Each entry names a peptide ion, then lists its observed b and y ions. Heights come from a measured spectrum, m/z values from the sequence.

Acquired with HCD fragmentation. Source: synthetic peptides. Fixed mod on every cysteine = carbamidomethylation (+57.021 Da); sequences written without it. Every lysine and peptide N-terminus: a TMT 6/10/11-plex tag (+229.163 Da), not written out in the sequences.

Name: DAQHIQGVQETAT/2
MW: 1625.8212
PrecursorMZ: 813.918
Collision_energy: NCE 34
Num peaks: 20
120.066 20 y1
191.103 40 y2
292.150 10 y3
345.197 80 b1
416.234 80 b2
461.751 559 b6++
490.262 999 b7++
539.796 390 b8++
544.293 350 b3
549.251 10 y5
603.825 260 b9++
668.346 160 b10++
681.352 390 b4
718.870 50 b11++
754.389 20 b12++
794.436 190 b5
922.494 90 b6
979.516 70 b7
1078.584 80 b8
1206.643 10 b9

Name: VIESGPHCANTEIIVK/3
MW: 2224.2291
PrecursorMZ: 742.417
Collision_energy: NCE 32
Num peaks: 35
329.239 110 b1
376.276 659 y1
442.323 70 b2
475.269 699 b7++
475.344 749 y2
555.284 799 b8++
571.365 180 b3
588.428 899 y3
590.803 539 b9++
647.824 799 b10++
658.397 70 b4
698.348 270 b11++
701.512 619 y4
707.390 40 y10++
715.419 480 b5
755.916 50 y11++
762.869 999 b12++
784.427 30 y12++
812.472 60 b6
819.411 529 b13++
827.943 70 y13++
830.555 410 y5
875.953 170 b14++
892.464 20 y14++
925.488 70 b15++
931.603 350 y6
949.006 40 y15++
949.530 280 b7
1045.646 320 y7
1109.561 30 b8
1116.683 260 y8
1180.598 30 b9
1276.713 170 y9
1294.641 20 b10
1413.772 20 y10

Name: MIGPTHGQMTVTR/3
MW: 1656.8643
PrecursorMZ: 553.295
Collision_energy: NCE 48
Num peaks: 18
175.119 699 y1
276.167 90 y2
361.211 999 b1
375.235 60 y3
433.741 40 b6++
462.252 50 b7++
465.235 30 y8++
474.295 450 b2
476.283 100 y4
526.281 30 b8++
531.316 849 b3
607.323 100 y5
628.369 40 b4
729.417 180 b5
735.382 60 y6
792.403 250 y7
929.462 50 y8
1030.510 20 y9